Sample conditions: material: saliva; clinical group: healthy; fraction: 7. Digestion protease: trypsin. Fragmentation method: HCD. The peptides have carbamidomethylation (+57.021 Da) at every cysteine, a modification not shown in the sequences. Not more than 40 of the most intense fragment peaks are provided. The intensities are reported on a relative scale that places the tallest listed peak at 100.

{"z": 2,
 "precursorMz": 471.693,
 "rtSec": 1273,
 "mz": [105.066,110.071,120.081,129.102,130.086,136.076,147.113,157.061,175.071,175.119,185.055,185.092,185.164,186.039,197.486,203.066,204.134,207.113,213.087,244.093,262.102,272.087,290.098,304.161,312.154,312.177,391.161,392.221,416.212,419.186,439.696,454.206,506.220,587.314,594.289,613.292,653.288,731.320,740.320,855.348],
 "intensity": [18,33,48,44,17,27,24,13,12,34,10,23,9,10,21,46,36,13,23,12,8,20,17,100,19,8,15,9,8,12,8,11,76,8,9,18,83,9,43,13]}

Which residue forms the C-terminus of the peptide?
It is arginine (R).

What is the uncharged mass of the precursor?
Evaluating 2 × (m/z − 1.00728) gives 941.371 Da.

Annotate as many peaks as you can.
y1 +R = 175.119, y2 +E = 304.161, y3 +D = 419.186, y4 +S = 506.220, y5 +F = 653.288, y6 +S = 740.320, y7 +N[+0.9840] = 855.348, b2 +SN[+0.9840] = 203.066, b3 +S = 290.098, b2-18 = 185.055, b2-17 = 186.039, b3-18 = 272.087, a2 = 175.071, a3 = 262.102, imm(F) = 120.081

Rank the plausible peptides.
SN[+0.9840]SFSDER [high]

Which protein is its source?
Neuroblast differentiation-associated protein AHNAK (AHNAK, Q09666), residues 5780 to 5787.

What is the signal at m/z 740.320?
m/z 740.320 is due to y6, that is, the last 6 residues (SFSDER), charge 1+.